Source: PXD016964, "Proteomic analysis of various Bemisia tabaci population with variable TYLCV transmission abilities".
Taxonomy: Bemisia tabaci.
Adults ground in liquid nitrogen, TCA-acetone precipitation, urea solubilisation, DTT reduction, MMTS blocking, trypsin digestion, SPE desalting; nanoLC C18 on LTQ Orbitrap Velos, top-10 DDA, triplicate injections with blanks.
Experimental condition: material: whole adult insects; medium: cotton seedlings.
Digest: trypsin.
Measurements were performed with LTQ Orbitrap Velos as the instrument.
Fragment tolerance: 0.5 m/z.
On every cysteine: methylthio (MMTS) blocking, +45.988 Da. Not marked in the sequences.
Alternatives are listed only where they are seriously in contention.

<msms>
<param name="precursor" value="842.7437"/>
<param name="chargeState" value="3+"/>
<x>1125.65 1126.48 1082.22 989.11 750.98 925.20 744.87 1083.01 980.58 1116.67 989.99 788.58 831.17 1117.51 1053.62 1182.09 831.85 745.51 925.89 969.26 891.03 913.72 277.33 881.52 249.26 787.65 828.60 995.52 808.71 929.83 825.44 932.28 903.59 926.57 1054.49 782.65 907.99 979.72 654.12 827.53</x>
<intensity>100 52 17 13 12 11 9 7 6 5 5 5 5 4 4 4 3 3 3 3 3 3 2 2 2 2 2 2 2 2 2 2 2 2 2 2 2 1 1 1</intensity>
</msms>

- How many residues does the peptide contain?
  The peptide has 21 residues.

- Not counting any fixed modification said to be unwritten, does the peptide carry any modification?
  Negative.

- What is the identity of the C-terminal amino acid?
  K, lysine.

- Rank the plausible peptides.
  YLSGEQSEEQILNTFLHNFEK, 99%

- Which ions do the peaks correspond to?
  a2 249.26; b2 277.33; y19-H2O+++ 744.87; y19+++ 750.98; y14++ 881.52; y15++ 925.20; y16++ 989.11; y17++ 1053.62; y18++ 1082.22; y19-H2O++ 1116.67; y19++ 1125.65